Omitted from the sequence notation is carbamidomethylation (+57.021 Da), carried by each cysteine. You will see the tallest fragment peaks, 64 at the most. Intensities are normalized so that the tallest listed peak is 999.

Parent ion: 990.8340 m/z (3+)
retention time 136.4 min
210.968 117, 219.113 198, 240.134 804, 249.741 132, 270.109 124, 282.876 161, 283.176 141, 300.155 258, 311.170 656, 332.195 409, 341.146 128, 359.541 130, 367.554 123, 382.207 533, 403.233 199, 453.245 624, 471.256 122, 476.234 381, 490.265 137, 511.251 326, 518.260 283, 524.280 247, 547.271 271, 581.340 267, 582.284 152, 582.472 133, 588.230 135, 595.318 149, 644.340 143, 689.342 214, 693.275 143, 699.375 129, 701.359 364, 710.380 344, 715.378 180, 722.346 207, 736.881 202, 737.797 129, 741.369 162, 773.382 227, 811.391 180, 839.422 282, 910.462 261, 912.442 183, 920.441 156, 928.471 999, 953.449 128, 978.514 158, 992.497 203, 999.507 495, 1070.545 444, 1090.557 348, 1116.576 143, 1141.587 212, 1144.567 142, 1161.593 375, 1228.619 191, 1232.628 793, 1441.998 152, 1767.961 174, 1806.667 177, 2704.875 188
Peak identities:
y10: 928.471
internal-AAP: 240.134
b13: 1232.628
internal-AAPA: 311.170
internal-PAAAAA: 453.245
internal-PAAAA: 382.207
y11: 999.507
y12: 1070.545
b3: 332.195
y4: 476.234
b12: 1161.593
b11: 1090.557
internal-PAAAAE: 511.251
b5: 518.260
y5: 547.271
y10-H2O: 910.462
internal-LAD: 300.155
b8: 773.382
y7: 689.342
y13: 1141.587
b4: 403.233
b2: 219.113
y14: 1228.619
y17-H2O²⁺: 741.369
b9: 920.441
a5: 490.265
Top hit: AFLADPSAFAVAAPAAAAESAAAPAAAAAKEEA
Est. probability: 99%
Mods: none; Formula: C132H204N34O44; Mass error: +1.0 ppm; Intensity explained: 62%; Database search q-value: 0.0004; From protein: 60S acidic ribosomal protein P0 (RPLP0, A0A671TJZ8); Protein positions: 267-299; Protein's organism: Sparus aurata; Precursor neutral mass: 2969.480 Da; Order taken from the database: A1-F2, P6-A8, A10-V11, P14-E19, P24-A26, K30-A33

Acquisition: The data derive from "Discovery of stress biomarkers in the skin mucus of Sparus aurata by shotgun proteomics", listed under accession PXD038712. Source species: Sparus aurata. The sample: material: skin mucus; treatment: hypoxia. The peptides result from digestion with trypsin. Acquisition was done on Q Exactive.